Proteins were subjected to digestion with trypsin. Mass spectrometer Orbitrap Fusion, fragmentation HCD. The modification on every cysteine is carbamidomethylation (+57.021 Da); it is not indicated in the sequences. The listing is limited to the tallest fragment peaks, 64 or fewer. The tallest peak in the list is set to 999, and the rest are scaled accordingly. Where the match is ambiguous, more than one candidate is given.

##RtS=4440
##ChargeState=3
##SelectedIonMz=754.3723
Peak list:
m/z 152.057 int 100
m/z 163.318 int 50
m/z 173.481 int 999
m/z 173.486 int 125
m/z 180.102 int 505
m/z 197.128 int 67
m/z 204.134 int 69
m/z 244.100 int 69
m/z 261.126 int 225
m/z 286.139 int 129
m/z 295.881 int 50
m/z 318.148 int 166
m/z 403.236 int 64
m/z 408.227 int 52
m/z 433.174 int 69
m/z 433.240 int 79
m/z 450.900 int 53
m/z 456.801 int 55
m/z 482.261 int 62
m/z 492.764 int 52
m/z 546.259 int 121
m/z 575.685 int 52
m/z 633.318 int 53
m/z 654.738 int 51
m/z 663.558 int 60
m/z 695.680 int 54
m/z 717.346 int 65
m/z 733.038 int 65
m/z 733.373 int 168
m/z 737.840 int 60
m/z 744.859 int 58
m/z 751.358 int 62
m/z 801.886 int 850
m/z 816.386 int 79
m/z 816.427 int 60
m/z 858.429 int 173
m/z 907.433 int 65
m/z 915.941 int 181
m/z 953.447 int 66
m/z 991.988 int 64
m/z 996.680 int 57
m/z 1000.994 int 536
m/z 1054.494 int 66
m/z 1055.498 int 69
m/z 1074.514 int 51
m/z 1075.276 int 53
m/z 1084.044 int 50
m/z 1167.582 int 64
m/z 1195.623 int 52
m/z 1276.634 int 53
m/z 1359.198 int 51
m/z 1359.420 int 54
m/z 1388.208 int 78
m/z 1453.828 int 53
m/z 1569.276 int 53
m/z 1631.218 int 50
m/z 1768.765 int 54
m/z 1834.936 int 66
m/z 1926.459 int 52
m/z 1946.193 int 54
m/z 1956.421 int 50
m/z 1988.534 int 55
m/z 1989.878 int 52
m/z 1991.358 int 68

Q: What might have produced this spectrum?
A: IM(+15.99)GLDLPSGGHLTHGYYTQGK
Match probability: 0.99

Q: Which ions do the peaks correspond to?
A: 801.886 (y(15)++), 1000.994 (y(19)++), 261.126 (b(2)), 915.941 (y(17)++), 858.429 (y(16)++), 318.148 (b(3)), 286.139 (int GLD), 546.259 (b(5)), 816.386 (y(7)), 433.240 (y(4)), 204.134 (y(2)), 433.174 (int M(+15.99)GLD), 1055.498 (y(9) iso1), 197.128 (b(2)-CH4SO), 1054.494 (y(9)), 953.447 (y(8)), 733.038 (precursor-CH4SO+++), 907.433 (y(17)-NH3++), 1167.582 (y(10)), 991.988 (y(19)-H2O++), 482.261 (b(5)-CH4SO), 1074.514 (y(20)++)

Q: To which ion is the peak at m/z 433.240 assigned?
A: The ion y(4) accounts for m/z 433.240: the last 4 residues (TQGK), charge 1+.

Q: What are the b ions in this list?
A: b2, b3 and b5.

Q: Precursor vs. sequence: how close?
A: +0.2 ppm, based on a calculated m/z of 754.3722.